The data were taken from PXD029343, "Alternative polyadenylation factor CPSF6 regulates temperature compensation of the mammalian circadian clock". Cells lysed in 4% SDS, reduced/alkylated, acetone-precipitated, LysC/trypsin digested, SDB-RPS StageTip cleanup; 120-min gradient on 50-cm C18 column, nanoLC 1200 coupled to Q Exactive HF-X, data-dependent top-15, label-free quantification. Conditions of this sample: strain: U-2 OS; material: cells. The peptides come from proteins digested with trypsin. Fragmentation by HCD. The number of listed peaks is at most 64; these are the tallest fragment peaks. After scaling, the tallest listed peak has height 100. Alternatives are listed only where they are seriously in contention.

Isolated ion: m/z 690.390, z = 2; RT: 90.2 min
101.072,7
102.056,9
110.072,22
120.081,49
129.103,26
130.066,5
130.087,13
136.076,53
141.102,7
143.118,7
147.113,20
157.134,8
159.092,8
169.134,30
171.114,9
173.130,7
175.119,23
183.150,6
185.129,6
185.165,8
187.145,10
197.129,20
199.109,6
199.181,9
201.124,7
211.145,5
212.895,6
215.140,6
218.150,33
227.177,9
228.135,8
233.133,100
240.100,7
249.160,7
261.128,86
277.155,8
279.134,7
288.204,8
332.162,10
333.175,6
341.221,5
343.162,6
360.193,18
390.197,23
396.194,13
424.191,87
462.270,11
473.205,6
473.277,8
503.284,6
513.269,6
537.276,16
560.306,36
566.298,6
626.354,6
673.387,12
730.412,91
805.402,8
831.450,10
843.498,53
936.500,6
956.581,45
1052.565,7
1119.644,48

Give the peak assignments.
| m/z | ion |
|---|---|
| 147.11 | y1 |
| 218.15 | y2 |
| 333.18 | y3 |
| 390.20 | y4 |
| 503.28 | y5 |
| 560.31 | y6 |
| 673.39 | y7 |
| 730.41 | y8 |
| 843.50 | y9 |
| 956.58 | y10 |
| 1119.64 | y11 |
| 261.13 | b2 |
| 424.19 | b3 |
| 537.28 | b4 |
| 129.10 | y1-H2O |
| 130.09 | y1-NH3 |
| 201.12 | y2-NH3 |
| 197.13 | b2-CH4SO |
| 360.19 | b3-CH4SO |
| 473.28 | b4-CH4SO |
| 233.13 | a2 |
| 396.19 | a3 |
| 143.12 | internal IG-CO |
| 171.11 | internal IG |
| 199.18 | internal LI-CO |
| 227.18 | internal LI |
| 228.14 | internal GLG |
| 249.16 | internal LY-CO |
| 277.16 | internal LY |
| 341.22 | internal IGLG |
| 343.16 | internal GLGD |
| 136.08 | immonium Y |

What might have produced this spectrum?
M[+15.9949]LYLIGLGLGDAK
Estimated probability: 0.99

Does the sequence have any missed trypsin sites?
Zero missed sites.

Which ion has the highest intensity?
The ion a2 accounts for m/z 233.133: the first 2 residues (ML), charge 1+, minus CO.